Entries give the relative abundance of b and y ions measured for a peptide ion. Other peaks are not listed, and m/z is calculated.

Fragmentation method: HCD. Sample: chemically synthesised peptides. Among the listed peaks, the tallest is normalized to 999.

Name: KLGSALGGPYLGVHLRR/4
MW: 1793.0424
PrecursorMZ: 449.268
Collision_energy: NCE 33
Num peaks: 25
175.119 220 y1
242.186 20 b2
285.684 30 b6++
291.185 30 y4++
299.208 20 b3
314.195 50 b7++
331.220 10 y2
340.719 20 y5++
369.230 440 y6++
370.889 579 y9+++
389.896 40 y10+++
425.772 599 y7++
444.304 10 y3
457.277 659 b5
499.288 30 y14+++
507.304 729 y8++
555.830 539 y9++
570.361 60 b6
581.363 30 y4
584.341 220 y10++
612.852 999 y11++
627.382 40 b7
669.394 30 y12++
684.404 90 b8
737.453 10 y6

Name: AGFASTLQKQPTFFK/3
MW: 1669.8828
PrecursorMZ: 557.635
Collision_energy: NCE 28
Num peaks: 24
129.066 100 b2
147.113 40 y1
276.134 170 b3
294.181 50 y2
320.179 30 y5++
347.171 40 b4
441.250 30 y3
448.255 30 y7++
452.748 20 b9++
512.285 20 y8++
542.297 20 y4
568.827 60 y9++
619.351 120 y10++
639.350 240 y5
648.335 10 b7
662.867 679 y11++
698.385 999 y12++
767.409 50 y6
771.919 430 y13++
800.430 539 y14++
895.504 50 y7
904.489 20 b9
1023.562 40 y8
1136.646 10 y9

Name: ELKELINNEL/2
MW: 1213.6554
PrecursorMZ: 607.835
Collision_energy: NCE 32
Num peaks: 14
132.102 709 y1
243.134 999 b2
371.229 280 b3
375.187 70 y3
477.766 110 b8++
489.230 100 y4
500.271 380 b4
542.288 120 b9++
613.356 480 b5
726.440 370 b6
840.483 300 b7
954.525 270 b8
972.536 190 y8
1083.568 110 b9